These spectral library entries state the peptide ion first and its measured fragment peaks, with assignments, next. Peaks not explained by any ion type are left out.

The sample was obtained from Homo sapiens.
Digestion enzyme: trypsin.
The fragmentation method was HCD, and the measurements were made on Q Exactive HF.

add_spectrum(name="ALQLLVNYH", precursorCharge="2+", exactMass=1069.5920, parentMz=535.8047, peakList=[(156.077, 100, "y1"), (110.072, 92, "imm. H"), (157.134, 87, "a2"), (185.129, 46, "b2"), (433.184, 44, "y3"), (532.250, 35, "y4"), (136.076, 32, "imm. Y"), (319.141, 31, "y2"), (645.334, 31, "y5"), (313.189, 29, "b3"), (869.455, 17, "y7-17"), (327.203, 13, "internal-LVN"), (301.128, 12, "y2-18"), (355.235, 12, "internal-LQL"), (758.411, 12, "y6"), (416.157, 12, "y3-17"), (982.526, 11, "y8-17")])
Conf.: 99%

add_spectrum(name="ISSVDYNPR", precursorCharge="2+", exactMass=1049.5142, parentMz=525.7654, peakList=[(175.119, 100, "y1"), (850.404, 87, "y7"), (937.438, 83, "y8"), (664.304, 74, "y5"), (549.277, 72, "y4"), (201.123, 54, "b2"), (173.128, 50, "a2"), (183.113, 48, "b2-18"), (136.076, 48, "imm. Y"), (763.372, 25, "y6"), (158.093, 24, "y1-17"), (255.145, 23, "y2-17"), (270.145, 22, "b3-18"), (272.171, 21, "y2"), (112.087, 13, "imm. R-17"), (386.215, 12, "y3"), (369.188, 11, "y3-17"), (647.297, 10, "b6-18")])
Conf.: 99%

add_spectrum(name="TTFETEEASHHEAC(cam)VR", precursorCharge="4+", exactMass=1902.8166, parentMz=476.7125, peakList=[(120.081, 100, "imm. F"), (110.072, 72, "imm. H"), (175.121, 69, "y1"), (771.356, 66, "y6"), (634.298, 48, "y5"), (505.255, 28, "y4"), (203.102, 27, "b2"), (386.181, 21, "y6^2"), (713.303, 21, "y12^2"), (454.713, 19, "y7^2"), (185.092, 18, "b2-18"), (598.266, 18, "y10^2"), (589.258, 17, "y10-18^2"), (533.747, 13, "y9^2"), (778.327, 10, "y13^2 13C"), (332.161, 10, "b3-18"), (175.105, 10, "a2"), (274.188, 10, "y2"), (158.093, 10, "y1-17"), (995.448, 9, "y8"), (908.412, 9, "y7"), (434.219, 8, "y3"), (616.278, 8, "y5-18"), (777.829, 8, "y13^2"), (662.782, 7, "y11^2"), (498.733, 6, "y8^2 13C"), (498.232, 6, "y8^2"), (112.087, 6, "imm. R-17")])
Conf.: 99%